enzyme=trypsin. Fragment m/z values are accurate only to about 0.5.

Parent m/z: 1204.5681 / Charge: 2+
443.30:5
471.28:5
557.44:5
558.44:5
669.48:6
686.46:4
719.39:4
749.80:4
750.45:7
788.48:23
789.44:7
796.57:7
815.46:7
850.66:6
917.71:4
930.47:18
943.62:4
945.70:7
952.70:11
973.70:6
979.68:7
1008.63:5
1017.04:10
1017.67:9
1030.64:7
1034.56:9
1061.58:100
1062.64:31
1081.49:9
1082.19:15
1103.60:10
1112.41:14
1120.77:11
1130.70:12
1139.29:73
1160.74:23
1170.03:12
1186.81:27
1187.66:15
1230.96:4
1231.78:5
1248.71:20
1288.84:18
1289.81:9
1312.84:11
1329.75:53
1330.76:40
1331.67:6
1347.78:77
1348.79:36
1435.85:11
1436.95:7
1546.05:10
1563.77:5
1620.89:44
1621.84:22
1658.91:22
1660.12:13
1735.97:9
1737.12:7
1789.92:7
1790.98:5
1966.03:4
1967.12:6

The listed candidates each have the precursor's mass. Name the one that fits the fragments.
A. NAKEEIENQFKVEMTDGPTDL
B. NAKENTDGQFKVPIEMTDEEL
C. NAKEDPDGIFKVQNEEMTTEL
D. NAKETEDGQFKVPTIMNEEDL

D

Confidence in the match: almost certain
Labelled peaks:
750.45,y6
1061.58,y9
1160.74,y10
1288.84,y11
1435.85,y12
1563.77,y13
1620.89,y14
1735.97,y15
1966.03,y17
1112.41,y19^2+
443.30,b4
788.48,b7
973.70,b9
1120.77,b10
1248.71,b11
1347.78,b12
1658.91,b15
1789.92,b16
952.70,b17^2+
1017.04,b18^2+
1139.29,b20^2+
1103.60,b10-NH3
1231.78,b11-NH3
1329.75,b12-H2O
789.44,b7 13C
1062.64,y9 13C
1289.81,y11 13C
1330.76,b12-H2O 13C
1348.79,b12 13C
1436.95,y12 13C
1621.84,y14 13C
1737.12,y15 13C
1790.98,b16 13C
1967.12,y17 13C